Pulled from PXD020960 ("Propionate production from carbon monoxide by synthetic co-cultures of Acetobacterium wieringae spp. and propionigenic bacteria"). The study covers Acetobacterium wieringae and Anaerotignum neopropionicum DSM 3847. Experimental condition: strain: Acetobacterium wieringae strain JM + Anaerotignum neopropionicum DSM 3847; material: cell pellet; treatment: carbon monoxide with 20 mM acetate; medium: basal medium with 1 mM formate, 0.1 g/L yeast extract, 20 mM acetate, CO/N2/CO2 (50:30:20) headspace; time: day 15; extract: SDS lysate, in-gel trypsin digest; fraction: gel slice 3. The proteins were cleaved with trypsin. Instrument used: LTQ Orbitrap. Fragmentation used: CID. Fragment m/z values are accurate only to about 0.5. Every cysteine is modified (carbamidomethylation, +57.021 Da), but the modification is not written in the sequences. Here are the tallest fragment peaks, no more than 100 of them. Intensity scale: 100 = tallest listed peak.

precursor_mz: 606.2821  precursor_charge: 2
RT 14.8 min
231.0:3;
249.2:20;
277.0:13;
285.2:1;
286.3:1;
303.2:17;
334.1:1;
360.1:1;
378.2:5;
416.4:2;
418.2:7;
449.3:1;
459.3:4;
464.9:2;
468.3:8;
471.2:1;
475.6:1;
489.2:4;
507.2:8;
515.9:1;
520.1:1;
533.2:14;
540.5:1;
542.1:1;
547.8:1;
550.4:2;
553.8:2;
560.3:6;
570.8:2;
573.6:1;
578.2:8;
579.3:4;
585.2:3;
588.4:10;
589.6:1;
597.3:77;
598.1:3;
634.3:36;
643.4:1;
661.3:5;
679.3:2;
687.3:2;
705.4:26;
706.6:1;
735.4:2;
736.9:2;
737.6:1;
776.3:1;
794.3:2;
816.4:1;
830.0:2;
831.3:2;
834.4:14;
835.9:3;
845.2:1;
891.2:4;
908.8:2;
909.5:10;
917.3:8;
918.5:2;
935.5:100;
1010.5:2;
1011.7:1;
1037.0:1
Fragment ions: y2 +QR = 303.2, y3 +D = 418.2, y4 +D = 533.2, y5 +T = 634.3, y6 +A = 705.4, y7 +E = 834.4, y8 +T = 935.5, y8++ = 468.3, b2 +YI = 277.0, b3 +T = 378.2, b4 +E = 507.2, b5 +A = 578.2, b6 +T = 679.3, b7 +D = 794.3, b8 +D = 909.5, y6-H2O = 687.3, y8-H2O = 917.3, y8-H2O++ = 459.3, b4-H2O = 489.2, b5-H2O = 560.3, b6-H2O = 661.3, a2 = 249.2, precursor-H2O++ = 597.3, b5 iso1 = 579.3, y8-H2O iso1 = 918.5
Candidates, best first: {"YITEATDDQR": "99%"}
Modified residues: none | Molecular formula: C50H78N14O21 | Theoretical neutral mass: 1210.5466 Da | Matched intensity: 84% | Cleavages seen: 7 of 9 | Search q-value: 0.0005 | Organism: Acetobacterium wieringae | Observed mass: 1210.550 Da